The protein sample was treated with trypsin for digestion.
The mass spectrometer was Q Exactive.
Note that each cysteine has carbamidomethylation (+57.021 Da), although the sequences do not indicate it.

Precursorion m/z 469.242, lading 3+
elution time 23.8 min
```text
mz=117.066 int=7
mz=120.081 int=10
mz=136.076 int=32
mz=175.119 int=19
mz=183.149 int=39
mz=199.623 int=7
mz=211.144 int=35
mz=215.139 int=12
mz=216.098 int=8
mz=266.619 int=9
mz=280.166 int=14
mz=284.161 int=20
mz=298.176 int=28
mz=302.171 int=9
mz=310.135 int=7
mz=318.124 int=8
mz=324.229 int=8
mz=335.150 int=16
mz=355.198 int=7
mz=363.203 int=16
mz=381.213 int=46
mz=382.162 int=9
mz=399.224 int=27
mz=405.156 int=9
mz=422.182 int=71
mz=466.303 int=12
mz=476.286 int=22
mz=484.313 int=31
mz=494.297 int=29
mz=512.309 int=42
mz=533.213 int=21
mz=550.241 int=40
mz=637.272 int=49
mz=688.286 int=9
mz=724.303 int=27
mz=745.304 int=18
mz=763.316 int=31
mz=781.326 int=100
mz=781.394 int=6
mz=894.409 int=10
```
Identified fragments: y1 +R 175.119, y2 +C 335.150, y3 +S 422.182, y4 +Q 550.241, y5 +S 637.272, y6 +S 724.303, y7 +G 781.326, y8 +I 894.409, b2 +PL 211.144, b3 +S 298.176, b4 +T 399.224, b5 +L 512.309, y2-NH3 318.124, y3-NH3 405.156, y4-NH3 533.213, y4-H2O²⁺ 266.619, y5-H2O²⁺ 310.135, y7-H2O 763.316, y7-H2O²⁺ 382.162, b3-H2O 280.166, b4-H2O 381.213, b5-H2O 494.297, a2 183.149, a5 484.313, int. TL 215.139, int. SQ 216.098, int. LST-H2O 284.161, int. LST 302.171
Matches: {"PLSTLIGSSQSCR": 0.99}
Modified residues: only the fixed ones | Calculated monoisotopic mass: 1404.7031 Da | Cleavages seen: 11 of 12 | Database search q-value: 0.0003 | Measured neutral mass: 1404.704 Da